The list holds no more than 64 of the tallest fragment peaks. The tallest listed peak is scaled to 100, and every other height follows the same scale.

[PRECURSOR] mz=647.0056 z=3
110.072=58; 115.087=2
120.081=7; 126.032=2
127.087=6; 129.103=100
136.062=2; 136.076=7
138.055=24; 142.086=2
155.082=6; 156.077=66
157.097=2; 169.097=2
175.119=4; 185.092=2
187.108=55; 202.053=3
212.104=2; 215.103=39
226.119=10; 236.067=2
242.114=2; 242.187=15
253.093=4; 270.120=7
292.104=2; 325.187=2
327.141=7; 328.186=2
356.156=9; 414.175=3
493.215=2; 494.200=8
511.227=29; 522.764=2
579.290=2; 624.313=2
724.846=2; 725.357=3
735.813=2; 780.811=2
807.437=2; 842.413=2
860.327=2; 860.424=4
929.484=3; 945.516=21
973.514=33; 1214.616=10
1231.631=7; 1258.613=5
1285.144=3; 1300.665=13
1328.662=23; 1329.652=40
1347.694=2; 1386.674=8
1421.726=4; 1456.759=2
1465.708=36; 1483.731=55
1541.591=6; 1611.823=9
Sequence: DVIKPQVDRYTLPSGNH
Confidence: 99%
Modifications: none
Formula: C85H135N25O27
Calculated monoisotopic mass: 1937.9959 Da
From protein: Adenosylhomocysteinase (A0A913XDP4)
Protein's organism: Exaiptasia diaphana
Neutral mass: 1937.995 Da
Termini: one end was not made by the enzyme
Peak labels: 156.08 (y1), 270.12 (y2), 327.14 (y3), 414.18 (y4), 511.23 (y5), 624.31 (y6), 725.36 (y7), 522.76 (y9++), 1258.61 (y11), 1386.67 (y12), 1483.73 (y13), 1611.82 (y14), 215.10 (b2), 328.19 (b3), 253.09 (y2-NH3), 493.22 (y5-H2O), 494.20 (y5-NH3), 1465.71 (y13-H2O), 187.11 (a2), 157.10 (int PS-CO), 185.09 (int PS), 226.12 (int PQ), 242.11 (int PSG), 242.19 (int IK), 325.19 (int PQV), 356.16 (int PSGN), 110.07 (imm. H), 136.08 (imm. Y)

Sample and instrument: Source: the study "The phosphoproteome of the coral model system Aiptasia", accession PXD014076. Organism: Exaiptasia diaphana. Conditions of this sample: material: whole anemones; extract: TiO2 phosphopeptide enrichment after high pH fractionation. Digestion protease: trypsin. Fragment m/z values are singly charged equivalents where a charge could be assigned, and as recorded otherwise.